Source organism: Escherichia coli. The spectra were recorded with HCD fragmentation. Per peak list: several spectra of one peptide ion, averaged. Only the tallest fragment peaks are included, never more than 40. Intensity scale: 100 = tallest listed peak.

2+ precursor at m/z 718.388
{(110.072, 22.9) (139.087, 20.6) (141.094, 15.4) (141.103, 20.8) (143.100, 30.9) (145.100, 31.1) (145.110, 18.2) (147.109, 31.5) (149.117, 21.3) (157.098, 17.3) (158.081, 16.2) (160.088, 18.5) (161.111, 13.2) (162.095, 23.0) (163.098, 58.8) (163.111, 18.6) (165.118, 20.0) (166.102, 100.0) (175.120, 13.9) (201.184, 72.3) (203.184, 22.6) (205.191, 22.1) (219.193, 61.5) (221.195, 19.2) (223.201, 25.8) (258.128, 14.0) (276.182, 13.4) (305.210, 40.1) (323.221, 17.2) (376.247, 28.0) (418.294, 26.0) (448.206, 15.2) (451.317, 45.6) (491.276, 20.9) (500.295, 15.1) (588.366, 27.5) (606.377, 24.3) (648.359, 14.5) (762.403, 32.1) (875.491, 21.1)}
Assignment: (+304.21)-GASQNIIPSSTG
Reliability: 0.90
Modified residues: an iTRAQ 8-plex tag on the N-terminus | Molecular formula: C53[13C]7H102N17[15N]O22 | Theoretical neutral mass: 1434.7621 Da | Backbone bonds with an ion: 4 of 11 | Protein's organism: Escherichia coli | Order not fixed by the main ion series: G1-Q4, P8-G12
Identified fragments:
305.210: cleaved tag
448.206: y5
648.359: b4
762.403: b5
875.491: b6